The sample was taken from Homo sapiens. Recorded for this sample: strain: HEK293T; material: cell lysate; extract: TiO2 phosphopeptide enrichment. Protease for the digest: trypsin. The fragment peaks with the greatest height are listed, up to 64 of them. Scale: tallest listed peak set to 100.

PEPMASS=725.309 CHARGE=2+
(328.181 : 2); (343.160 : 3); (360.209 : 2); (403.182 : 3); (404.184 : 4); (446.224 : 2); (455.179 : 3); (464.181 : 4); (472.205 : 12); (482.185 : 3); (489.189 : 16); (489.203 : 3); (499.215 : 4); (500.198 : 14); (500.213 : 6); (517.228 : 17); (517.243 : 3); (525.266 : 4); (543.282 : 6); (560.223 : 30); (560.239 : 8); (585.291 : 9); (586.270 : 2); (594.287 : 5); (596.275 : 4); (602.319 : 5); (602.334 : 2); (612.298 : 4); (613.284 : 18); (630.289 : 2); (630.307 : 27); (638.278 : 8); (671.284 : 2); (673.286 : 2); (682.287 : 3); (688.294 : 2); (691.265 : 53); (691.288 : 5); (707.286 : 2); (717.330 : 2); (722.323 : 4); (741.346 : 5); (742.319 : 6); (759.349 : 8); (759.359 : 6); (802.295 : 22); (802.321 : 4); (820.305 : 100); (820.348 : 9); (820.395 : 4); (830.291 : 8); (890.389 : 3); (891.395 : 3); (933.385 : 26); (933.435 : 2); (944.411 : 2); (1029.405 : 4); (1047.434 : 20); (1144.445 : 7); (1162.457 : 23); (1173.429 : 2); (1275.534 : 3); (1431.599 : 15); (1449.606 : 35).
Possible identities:
1. SSLDNIEMAY(ph)AR - very strong
Modifications: phosphorylation on Y10 | Calculated mass: 1448.6007 Da | Cleavages seen: 8 of 11 | Organism: Homo sapiens | Neutral mass: 1448.603 Da | Order not fixed by the main ion series: Y10-R12
Interpreted peaks:
ion	m/z
internal LDN	343.16
b4	403.18
internal DNIE	472.21
y3	489.19
b5-H2O	499.22
b5-NH3	500.20
b5	517.23
y4	560.22
b6-H2O	612.30
b6-NH3	613.28
b6	630.31
y10 2+	638.28
y11-NH3 2+	673.29
y5	691.27
b7-H2O	741.35
b7-NH3	742.32
b7	759.35
y6-H2O	802.30
y6	820.31
b8	890.39
b8 M+1	891.40
y7	933.39
b9-NH3	944.41
y8-H2O	1029.41
y8	1047.43
y9-H2O	1144.45
y9	1162.46
y10	1275.53
parent	1449.61